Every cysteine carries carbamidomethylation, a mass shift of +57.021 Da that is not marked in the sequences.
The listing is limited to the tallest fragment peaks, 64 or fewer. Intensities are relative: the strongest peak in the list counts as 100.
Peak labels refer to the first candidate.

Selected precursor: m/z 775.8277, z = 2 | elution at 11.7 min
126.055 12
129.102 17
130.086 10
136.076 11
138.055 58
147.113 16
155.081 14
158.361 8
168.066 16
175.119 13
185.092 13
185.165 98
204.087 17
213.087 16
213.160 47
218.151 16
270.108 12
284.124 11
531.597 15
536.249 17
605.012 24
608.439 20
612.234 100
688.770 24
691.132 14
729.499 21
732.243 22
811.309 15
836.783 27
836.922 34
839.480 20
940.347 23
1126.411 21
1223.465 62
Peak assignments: y1-H2O at 129.102, y1-NH3 at 130.086, y1 at 147.113, internal-PG at 155.081, internal-DP-CO at 185.092, a2 at 185.165, internal-DP at 213.087, b2 at 213.160, y2 at 218.151, internal-DPG at 270.108, internal-PGE at 284.124, y5 at 536.249, y11++ at 612.234, y7 at 811.309, y8 at 940.347, y10 at 1126.411, y11 at 1223.465
Hits:
  LVDPGEECDCGTAK: 99%
Precursor error: +1.3 ppm; Bond coverage: 8 of 13; From protein: Disintegrin and metalloproteinase domain-containing protein 9 (Adam9, Q61072); Precursor neutral mass: 1549.641 Da

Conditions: Material from Mus musculus was analysed. The sample: strain: GAN-KP gastric cancer cells; material: extracellular vesicles from conditioned medium. The protease used was trypsin. The measurements were made on Q Exactive.